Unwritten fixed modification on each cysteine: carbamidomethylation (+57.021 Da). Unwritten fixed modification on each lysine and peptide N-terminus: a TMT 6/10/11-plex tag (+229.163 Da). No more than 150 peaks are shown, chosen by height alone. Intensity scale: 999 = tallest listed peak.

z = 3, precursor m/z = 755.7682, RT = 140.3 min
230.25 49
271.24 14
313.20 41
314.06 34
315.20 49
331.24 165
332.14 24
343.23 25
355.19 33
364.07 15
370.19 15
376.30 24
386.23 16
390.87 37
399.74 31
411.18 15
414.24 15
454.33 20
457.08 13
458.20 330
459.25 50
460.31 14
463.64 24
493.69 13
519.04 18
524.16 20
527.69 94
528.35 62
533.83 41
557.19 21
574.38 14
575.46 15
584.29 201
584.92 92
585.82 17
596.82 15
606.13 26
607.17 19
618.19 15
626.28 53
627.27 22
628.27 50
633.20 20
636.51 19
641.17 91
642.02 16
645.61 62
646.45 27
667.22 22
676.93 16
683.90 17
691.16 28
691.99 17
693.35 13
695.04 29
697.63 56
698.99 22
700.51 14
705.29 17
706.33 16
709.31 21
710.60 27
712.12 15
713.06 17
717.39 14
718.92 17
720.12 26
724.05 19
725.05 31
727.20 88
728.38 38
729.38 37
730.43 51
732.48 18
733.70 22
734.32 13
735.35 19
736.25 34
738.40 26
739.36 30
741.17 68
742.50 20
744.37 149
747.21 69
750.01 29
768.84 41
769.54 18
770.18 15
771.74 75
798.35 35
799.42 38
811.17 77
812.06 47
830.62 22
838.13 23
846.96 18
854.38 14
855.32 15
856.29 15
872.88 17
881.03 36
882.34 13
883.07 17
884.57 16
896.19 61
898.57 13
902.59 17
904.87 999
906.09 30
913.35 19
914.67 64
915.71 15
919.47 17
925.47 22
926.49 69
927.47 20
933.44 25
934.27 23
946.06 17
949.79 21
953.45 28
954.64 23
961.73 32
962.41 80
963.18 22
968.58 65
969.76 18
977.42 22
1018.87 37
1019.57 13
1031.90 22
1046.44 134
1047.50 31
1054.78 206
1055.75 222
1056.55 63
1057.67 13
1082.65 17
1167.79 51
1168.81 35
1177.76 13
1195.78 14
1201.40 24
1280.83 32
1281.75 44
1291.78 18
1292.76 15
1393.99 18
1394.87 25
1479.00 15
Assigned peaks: y2 at 331.24, y7 at 744.37, y17^2+ at 904.87, b1 at 343.23, b2 at 458.20, b4 at 626.28, b6 at 798.35, b7 at 926.49, b8 at 1054.78, b8^2+ at 527.69, b9 at 1167.79, b9^2+ at 584.29, b10 at 1280.83, b10^2+ at 641.17, b18^2+ at 1046.44, a1 at 315.20, b5 or y7-NH3 at 727.20, b2 isotope at 459.25, b7 isotope at 927.47, b9 isotope at 1168.81
Top candidate: IDPATAQQLLLQVAGADRR (confidence 0.99)
Modifications: only the fixed ones; Elemental formula: C95[13C]4H170N29[15N]O30; Monoisotopic mass: 2264.2804 Da; Matched intensity: 44%; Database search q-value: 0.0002; Protein: Uncharacterized protein (PAPYR_4211, A0ABQ8UQ28); Species: Paratrimastix pyriformis

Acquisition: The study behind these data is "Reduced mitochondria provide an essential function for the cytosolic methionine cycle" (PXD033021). Species of origin: Paratrimastix pyriformis. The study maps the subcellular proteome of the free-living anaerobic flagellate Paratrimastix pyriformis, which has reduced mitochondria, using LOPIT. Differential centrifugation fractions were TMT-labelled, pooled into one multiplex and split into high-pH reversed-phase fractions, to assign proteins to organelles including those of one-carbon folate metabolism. Sample details: material: cells; tmt channels: differential centrifugation subcellular fractions (LOPIT). Enzyme: trypsin. The fragmentation method was CID, and the measurements were made on Orbitrap Fusion. Fragment m/z values are accurate only to about 0.5.